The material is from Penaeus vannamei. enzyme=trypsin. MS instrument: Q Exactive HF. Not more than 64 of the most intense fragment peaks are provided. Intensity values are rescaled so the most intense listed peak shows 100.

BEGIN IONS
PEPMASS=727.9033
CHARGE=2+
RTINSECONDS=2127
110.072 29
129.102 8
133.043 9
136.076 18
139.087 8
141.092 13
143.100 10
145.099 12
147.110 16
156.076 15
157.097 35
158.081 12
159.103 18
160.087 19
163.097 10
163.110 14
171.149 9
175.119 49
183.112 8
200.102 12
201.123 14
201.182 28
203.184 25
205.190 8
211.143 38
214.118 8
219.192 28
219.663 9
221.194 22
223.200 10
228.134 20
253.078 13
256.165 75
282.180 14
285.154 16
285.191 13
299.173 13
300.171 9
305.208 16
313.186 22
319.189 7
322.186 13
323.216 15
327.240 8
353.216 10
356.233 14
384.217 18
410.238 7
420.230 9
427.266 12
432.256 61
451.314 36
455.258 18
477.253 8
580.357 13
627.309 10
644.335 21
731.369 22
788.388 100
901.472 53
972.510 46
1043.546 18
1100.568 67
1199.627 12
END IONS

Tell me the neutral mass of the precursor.
1453.792 Da, the result of (m/z minus 1.00728) times 2.

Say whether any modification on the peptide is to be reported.
No, none.

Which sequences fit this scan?
VGVVGAALGSPDASVR, near certain

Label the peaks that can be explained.
y1 at 175.119 | y4 at 432.256 | y6 at 644.335 | y7 at 731.369 | y8 at 788.388 | y9 at 901.472 | y10 at 972.510 | y11 at 1043.546 | y12 at 1100.568 | y13 at 1199.627 | b2 at 157.097 | b3 at 256.165 | y6-17 at 627.309 | b2-18 at 139.087 | a2 at 129.102 | internal GAA at 200.102 | internal VGA at 228.134 | internal VGAA at 299.173 | internal GVVG at 313.186

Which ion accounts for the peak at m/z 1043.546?
m/z 1043.546 is due to y11, that is, the last 11 residues (AALGSPDASVR), charge 1+.